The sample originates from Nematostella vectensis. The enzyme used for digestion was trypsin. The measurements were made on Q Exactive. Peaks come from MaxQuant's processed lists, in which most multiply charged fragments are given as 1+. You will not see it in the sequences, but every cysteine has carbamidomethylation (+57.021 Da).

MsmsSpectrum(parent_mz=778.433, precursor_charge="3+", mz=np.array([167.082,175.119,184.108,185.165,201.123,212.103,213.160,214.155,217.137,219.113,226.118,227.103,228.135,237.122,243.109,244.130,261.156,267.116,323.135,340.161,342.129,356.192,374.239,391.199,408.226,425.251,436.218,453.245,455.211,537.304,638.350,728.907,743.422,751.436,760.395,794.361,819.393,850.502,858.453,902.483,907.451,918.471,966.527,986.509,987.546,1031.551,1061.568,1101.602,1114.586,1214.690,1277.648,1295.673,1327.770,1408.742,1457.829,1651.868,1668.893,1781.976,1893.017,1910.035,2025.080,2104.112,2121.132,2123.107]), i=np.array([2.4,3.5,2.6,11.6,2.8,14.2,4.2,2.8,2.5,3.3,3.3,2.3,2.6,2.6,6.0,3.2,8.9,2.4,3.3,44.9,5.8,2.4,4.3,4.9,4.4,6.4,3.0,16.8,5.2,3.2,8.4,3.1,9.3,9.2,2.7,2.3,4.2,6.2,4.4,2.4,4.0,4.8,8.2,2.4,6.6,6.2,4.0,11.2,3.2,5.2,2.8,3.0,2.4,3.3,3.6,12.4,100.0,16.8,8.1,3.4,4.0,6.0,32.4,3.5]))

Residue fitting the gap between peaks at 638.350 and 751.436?
The gap amounts to 113.086; the matching residue is leucine or isoleucine (L/I) at residue mass 113.084.

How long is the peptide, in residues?
A total of 20 residues.

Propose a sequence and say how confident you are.
1) LVPNQIPDEIINHVITYLNK, probability 99%

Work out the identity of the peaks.
m/z 184.108: int(PN-CO)
m/z 185.165: a2
m/z 212.103: int(PN)
m/z 213.160: b2
m/z 228.135: int(IN)
m/z 243.109: int(NQ)
m/z 244.130: y2-NH3
m/z 261.156: y2
m/z 340.161: int(PNQ)
m/z 342.129: int(PDE)
m/z 356.192: int(NQI)
m/z 374.239: y3
m/z 391.199: int(YLN)
m/z 453.245: int(PNQI)
m/z 455.211: int(IPDE)
m/z 537.304: y4
m/z 638.350: y5
m/z 728.907: y12(2+)
m/z 751.436: y6
m/z 850.502: y7
m/z 1101.602: y9
m/z 1214.690: y10
m/z 1327.770: y11
m/z 1651.868: y14-NH3
m/z 1668.893: y14
m/z 1781.976: y15
m/z 1893.017: y16-NH3
m/z 1910.035: y16
m/z 2104.112: y18-NH3
m/z 2121.132: y18

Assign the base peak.
m/z 1668.893 represents y14, namely the last 14 residues (PDEIINHVITYLNK), charge 1+.